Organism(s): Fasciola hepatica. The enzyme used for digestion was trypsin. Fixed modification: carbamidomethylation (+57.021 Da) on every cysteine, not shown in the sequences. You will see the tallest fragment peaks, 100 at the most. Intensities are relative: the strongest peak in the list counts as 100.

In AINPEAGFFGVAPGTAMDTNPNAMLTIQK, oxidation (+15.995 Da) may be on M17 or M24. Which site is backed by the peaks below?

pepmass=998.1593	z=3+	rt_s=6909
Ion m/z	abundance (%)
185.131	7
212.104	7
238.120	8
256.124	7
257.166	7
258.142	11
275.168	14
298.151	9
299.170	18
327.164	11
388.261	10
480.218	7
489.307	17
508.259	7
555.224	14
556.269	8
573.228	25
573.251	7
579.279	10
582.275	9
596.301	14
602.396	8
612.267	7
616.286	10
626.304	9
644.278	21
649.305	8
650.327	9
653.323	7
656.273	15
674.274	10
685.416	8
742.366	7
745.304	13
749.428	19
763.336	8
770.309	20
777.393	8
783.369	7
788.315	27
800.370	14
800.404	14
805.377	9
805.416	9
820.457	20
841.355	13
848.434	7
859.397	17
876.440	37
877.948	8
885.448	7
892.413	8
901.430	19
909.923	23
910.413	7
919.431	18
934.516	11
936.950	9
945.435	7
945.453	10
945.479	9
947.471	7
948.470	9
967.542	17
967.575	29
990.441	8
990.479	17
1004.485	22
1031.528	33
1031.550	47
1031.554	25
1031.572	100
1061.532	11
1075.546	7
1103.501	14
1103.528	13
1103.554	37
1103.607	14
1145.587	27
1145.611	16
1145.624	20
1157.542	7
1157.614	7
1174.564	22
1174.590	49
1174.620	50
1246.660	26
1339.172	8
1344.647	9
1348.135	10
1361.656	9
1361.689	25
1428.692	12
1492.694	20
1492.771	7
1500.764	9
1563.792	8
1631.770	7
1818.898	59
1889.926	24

The modification is located at M24, i.e. AINPEAGFFGVAPGTAMDTNPNAM[Oxidation]LTIQK. y10 at 1145.587, y11 at 1246.660 and y12 at 1361.689: consistent with M24, not with M17.

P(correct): 0.99
Peaks accounted for: b2 = 185.131, y2-NH3 = 258.142, y2 = 275.168, b3 = 299.170, y3 = 388.261, y4 = 489.307, b6-NH3 = 579.279, b6 = 596.301, y5 = 602.396, b7 = 653.323, y6 = 749.428, b8-NH3 = 783.369, b8 = 800.404, y7 = 820.457, y17-CH4SO++ = 877.948, y17-NH3++ = 901.430, y17++ = 909.923, y8 = 934.516, y18-NH3++ = 936.950, y18++ = 945.453, b9 = 947.471, b10 = 1004.485, y9 = 1031.554, b11 = 1103.554, y10 = 1145.587, b12-NH3 = 1157.542, b12 = 1174.590, y11 = 1246.660, y12-NH3 = 1344.647, y12 = 1361.689, y13 = 1492.694, b16 = 1500.764, b17 = 1631.770, y17 = 1818.898, y18 = 1889.926